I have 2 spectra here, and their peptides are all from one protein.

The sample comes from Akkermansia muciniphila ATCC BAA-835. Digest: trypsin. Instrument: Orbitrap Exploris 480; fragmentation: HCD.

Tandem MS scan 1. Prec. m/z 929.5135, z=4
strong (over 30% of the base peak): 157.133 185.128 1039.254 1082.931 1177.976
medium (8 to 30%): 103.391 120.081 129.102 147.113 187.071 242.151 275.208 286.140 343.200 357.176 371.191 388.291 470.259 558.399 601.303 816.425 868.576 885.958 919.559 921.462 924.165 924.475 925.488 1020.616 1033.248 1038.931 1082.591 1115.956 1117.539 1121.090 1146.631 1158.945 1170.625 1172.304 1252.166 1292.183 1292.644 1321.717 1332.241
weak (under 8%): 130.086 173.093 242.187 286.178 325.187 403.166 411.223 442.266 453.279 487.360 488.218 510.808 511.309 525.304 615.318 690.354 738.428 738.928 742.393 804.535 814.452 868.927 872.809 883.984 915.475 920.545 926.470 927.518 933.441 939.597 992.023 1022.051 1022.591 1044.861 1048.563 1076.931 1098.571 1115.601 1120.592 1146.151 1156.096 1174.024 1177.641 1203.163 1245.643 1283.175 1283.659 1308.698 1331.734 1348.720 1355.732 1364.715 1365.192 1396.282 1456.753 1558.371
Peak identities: 120.081 is imm. F; 129.102 is y1-H2O; 130.086 is y1-NH3; 147.113 is y1; 157.133 is a2; 185.128 is b2; 242.151 is b3; 275.208 is y2; 286.140 is internal GEV; 325.187 is internal PNL; 343.200 is a4; 357.176 is internal TPTG; 371.191 is b4; 388.291 is y3; 442.266 is a5; 453.279 is internal PNLK; 470.259 is b5; 487.360 is y4; 510.808 is y9 2+; 511.309 is y9 2+ iso1; 558.399 is y5; 601.303 is b6; 738.428 is y14 2+; 738.928 is y14 2+ iso1; 804.535 is y7; 919.559 is y8; 925.488 is b9; 1020.616 is y9; 1082.591 is y31 3+; 1082.931 is y31 3+ iso1; 1120.592 is b22 2+; 1121.090 is b22 2+ iso1; 1146.151 is y22 2+; 1177.641 is y34 3+; 1203.163 is y23 2+; 1283.175 is b26-NH3 2+; 1331.734 is y26 2+; 1332.241 is y26 2+ iso1
First choice: AIGEVMPNLKGSLNGASFRVPTPTGSLTDFVAVLKK (99%)

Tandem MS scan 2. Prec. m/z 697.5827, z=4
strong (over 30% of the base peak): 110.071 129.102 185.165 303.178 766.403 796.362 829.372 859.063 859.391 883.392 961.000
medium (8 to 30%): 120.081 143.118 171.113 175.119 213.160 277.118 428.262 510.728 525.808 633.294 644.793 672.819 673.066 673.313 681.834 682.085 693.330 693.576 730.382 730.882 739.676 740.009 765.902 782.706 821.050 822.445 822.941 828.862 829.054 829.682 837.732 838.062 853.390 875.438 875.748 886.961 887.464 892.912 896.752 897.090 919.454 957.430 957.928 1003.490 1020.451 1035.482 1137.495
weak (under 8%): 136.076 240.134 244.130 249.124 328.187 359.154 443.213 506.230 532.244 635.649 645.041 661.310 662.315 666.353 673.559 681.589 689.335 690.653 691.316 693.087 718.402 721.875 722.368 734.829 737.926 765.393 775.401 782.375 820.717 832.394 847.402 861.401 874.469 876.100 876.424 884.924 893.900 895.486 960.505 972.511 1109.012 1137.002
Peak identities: 110.071 is imm. H; 120.081 is imm. F; 136.076 is imm. Y; 175.119 is y1; 185.165 is a2; 213.160 is b2; 244.130 is internal DK; 303.178 is y2; 328.187 is b3; 359.154 is internal DDK; 443.213 is b4; 510.728 is y8 2+; 532.244 is y4; 633.294 is y5; 635.649 is b17 3+; 661.310 is y11 2+; 672.819 is y23 4+; 673.066 is y23 4+ iso1; 673.313 is y23 4+ iso2; 673.559 is y23 4+ iso3; 681.589 is parent-CH4SO 4+; 681.834 is parent-CH4SO 4+ iso1; 682.085 is parent-CH4SO 4+ iso2; 690.653 is y18 3+; 693.087 is parent-H2O 4+; 693.330 is parent-NH3 4+; 693.576 is parent-NH3 4+ iso1; 734.829 is y12 2+; 739.676 is y19 3+; 740.009 is y19 3+ iso1; 775.401 is b7; 782.375 is y20 3+; 782.706 is y20 3+ iso1; 796.362 is y6; 820.717 is y21 3+; 821.050 is y21 3+ iso1; 828.862 is y14 2+; 829.054 is b22 3+; 859.063 is y22 3+; 859.391 is y22 3+ iso1; 874.469 is b8; 875.438 is b16-H2O 2+; 883.392 is y7; 892.912 is y15 2+; 896.752 is y23 3+; 897.090 is y23 3+ iso1; 957.430 is y16 2+; 957.928 is y16 2+ iso1; 1020.451 is y8; 1035.482 is y18 2+; 1109.012 is y19 2+
First choice: VLDDKFGVEKGMM(+15.99)STIHSYTNDQR (90%); VLDDKFGVEKGM(+15.99)MSTIHSYTNDQR (10%)
These differ only in where the modification sits.

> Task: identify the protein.
Glyceraldehyde-3-phosphate dehydrogenase (Amuc_1417, B2UKW7).

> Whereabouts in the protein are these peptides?
VLDDKFGVEKGMMSTIHSYTNDQR (162-185), AIGEVMPNLKGSLNGASFRVPTPTGSLTDFVAVLKK (214-249).

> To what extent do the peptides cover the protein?
Residues covered: 60; residues in the protein: 341; coverage: 18%.